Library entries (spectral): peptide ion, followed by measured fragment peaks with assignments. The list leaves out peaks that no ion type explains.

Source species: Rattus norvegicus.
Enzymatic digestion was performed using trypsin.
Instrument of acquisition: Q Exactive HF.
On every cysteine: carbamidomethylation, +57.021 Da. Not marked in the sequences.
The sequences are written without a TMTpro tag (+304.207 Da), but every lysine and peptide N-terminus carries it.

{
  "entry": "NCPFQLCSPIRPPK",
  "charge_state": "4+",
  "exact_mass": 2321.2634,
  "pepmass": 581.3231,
  "ms2": [[1646.937, 49, "y11"], [1629.908, 33, "y11-NH3"], [1499.868, 286, "y10"], [1482.843, 161, "y10-NH3"], [1371.809, 465, "y9"], [1258.725, 563, "y8"], [1098.695, 259, "y7"], [1011.663, 258, "y6"], [951.467, 101, "b5"], [823.409, 187, "b4"], [795.414, 115, "a4"], [676.340, 70, "b3"], [645.426, 145, "y3"], [579.287, 1000, "b2"], [551.293, 209, "a2"], [548.372, 67, "y2"], [451.320, 175, "y1"], [419.257, 251, "b1"], [373.187, 61, "int. PFQ"], [305.214, 93, "tag ion"], [245.128, 34, "int. PF"], [217.133, 165, "int. PF-CO"], [120.081, 87, "imm(F)"]]
}
Reliability: 0.99